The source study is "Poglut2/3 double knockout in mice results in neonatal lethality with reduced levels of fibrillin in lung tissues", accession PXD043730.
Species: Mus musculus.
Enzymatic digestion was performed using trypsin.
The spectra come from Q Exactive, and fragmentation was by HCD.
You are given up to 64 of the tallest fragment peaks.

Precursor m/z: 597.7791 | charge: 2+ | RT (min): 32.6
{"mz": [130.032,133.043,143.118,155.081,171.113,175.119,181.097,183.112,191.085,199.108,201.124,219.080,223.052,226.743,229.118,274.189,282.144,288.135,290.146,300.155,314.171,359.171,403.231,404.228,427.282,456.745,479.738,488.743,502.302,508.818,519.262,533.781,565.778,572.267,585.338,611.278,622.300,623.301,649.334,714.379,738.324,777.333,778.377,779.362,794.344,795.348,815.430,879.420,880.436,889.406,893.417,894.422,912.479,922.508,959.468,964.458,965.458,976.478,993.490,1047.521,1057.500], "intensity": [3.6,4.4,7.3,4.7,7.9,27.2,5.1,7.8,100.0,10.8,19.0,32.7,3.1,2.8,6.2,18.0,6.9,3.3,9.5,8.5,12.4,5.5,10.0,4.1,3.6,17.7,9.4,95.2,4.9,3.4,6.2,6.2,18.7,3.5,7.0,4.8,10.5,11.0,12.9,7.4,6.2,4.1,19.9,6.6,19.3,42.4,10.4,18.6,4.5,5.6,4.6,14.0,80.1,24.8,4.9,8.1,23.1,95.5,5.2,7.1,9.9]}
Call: M(ox)APTEM(ox)VIDR
Confidence in the match: 99%
Next best: n/a
Mods: oxidation on M1 and oxidation on M6
Elemental formula: C48H83N13O18S2
Monoisotopic mass: 1193.5420 Da
Intensity explained: 67%
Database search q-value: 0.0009
Source protein: Plasminogen activator inhibitor 1 (Serpine1, P22777)
Organism: Mus musculus
Observed mass: 1193.544 Da
Order not fixed by the main ion series: none
Fragment ions:
a2: 191.085
y8: 976.478
y8²⁺: 488.743
y8-CH4SO: 912.479
b2: 219.080
y1: 175.119
y6: 778.377
int. ID-CO: 201.124
p-CH4SO²⁺: 565.778
y7: 879.420
y8-CH4SO²⁺: 456.745
y5: 649.334
int. PT: 199.108
y7-CH4SO: 815.430
y3: 403.231
y2: 290.146
y8-H2O²⁺: 479.738
int. PT-CO: 171.113
y6-CH4SO: 714.379
y9: 1047.521
y5-CH4SO: 585.338
int. ID: 229.118
int. PT-H2O: 181.097
y4: 502.302
b2-CH4SO: 155.081
a3: 288.135